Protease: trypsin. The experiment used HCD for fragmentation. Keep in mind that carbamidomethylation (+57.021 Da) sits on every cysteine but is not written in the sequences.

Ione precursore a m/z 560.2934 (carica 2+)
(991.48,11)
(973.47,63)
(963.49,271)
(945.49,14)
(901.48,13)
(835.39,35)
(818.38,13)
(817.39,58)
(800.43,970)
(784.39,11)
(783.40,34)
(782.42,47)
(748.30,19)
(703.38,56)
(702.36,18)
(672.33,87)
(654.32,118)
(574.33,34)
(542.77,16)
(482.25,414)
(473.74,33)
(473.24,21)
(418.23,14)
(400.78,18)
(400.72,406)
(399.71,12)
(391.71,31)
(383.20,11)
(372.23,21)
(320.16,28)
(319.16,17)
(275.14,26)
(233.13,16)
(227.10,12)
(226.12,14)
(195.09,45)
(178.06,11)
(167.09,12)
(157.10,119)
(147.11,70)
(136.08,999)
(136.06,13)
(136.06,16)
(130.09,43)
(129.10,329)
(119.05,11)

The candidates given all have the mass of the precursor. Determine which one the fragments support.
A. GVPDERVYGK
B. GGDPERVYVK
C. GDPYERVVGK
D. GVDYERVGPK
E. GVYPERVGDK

(E)
Matched fragment ions of the b and y series: 6 for A, 2 for B, 3 for C, 5 for D and 13 for E.

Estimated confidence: 0.99
Assignments: 129.10 a2 | 130.09 y1-NH3 | 136.08 immonium Y | 147.11 y1 | 157.10 b2 | 227.10 PE internal | 319.16 y3 | 320.16 b3 | 391.71 y7-H2O++ | 400.72 y7++ | 418.23 y4 | 473.24 y8-H2O++ | 473.74 y8-NH3++ | 482.25 y8++ | 574.33 y5 | 654.32 PERVGD internal | 702.36 b6 | 703.38 y6 | 782.42 y7-H2O | 800.43 y7 | 963.49 y8 | 973.47 b9